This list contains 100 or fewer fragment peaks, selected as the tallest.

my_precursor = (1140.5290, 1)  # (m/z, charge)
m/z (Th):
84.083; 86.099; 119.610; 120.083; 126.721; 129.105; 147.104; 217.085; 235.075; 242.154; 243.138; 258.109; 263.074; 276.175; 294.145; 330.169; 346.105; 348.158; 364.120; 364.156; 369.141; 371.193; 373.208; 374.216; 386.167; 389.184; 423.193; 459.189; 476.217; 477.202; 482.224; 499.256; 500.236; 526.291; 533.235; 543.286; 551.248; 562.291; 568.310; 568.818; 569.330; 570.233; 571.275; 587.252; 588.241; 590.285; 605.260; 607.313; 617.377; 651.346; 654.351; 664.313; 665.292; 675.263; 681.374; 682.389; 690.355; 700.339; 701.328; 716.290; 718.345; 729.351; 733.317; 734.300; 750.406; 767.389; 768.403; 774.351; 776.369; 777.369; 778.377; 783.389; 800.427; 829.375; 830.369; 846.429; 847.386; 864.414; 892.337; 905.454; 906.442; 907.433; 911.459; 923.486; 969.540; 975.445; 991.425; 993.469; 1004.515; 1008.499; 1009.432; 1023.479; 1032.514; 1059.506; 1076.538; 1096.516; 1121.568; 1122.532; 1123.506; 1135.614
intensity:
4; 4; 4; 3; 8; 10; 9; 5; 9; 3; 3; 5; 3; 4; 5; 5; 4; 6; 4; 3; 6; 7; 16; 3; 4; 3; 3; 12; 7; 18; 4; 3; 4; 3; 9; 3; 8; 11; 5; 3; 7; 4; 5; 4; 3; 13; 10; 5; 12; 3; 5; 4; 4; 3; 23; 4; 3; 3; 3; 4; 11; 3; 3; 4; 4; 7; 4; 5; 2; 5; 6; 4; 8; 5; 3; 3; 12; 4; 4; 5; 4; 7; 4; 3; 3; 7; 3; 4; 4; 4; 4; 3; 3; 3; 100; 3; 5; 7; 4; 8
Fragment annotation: Imm-L/I at 86.099 | Imm-F at 120.083 | b2+ at 243.138 | y2+ at 294.145 | b3+ at 330.169 | internal ESM[+15.9949]-H2O at 346.105 | internal SM[+15.9949]I at 348.158 | internal ESM[+15.9949] at 364.120 | internal IQE at 371.193 | internal QEQ at 386.167 | internal M[+15.9949]IQ at 389.184 | y3+ at 423.193 | b4-H2O+ at 459.189 | internal SM[+15.9949]IQ at 476.217 | b4+ at 477.202 | b5-CH4SO+ at 526.291 | y4-H2O+ at 533.235 | y4+ at 551.248 | a5+ at 562.291 | b5+ at 590.285 | b6-CH4SO+ at 654.351 | a6+ at 690.355 | b6-H2O+ at 700.339 | b6-NH3+ at 701.328 | b6+ at 718.345 | b7-CH4SO+ at 783.389 | b7-H2O+ at 829.375 | b7-NH3+ at 830.369 | b7+ at 847.386 | b8+ at 975.445 | y8-H2O+ at 1009.432 | prec-H2O+ at 1122.532 | prec-NH3+ at 1123.506
Top candidate: LESM[+15.9949]IQEQF [secure]
Molecular formula: C49H77N11O18S
Mass error: +4.3 ppm
Matched intensity: 32%
Backbone bonds with an ion: 7 of 8
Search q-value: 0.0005
Precursor neutral mass: 1139.522 Da

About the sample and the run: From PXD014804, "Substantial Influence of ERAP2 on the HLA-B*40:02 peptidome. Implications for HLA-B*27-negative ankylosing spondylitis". The sample derives from Homo sapiens. The sample: strain: HMy2.C1R transfected with HLA-B*40:02; material: B lymphoblastoid cells; extract: HLA class I-bound peptides (W6/32 immunoaffinity, acid elution). The workflow contained no protease digestion step. Fragmentation: HCD; instrument: Q Exactive.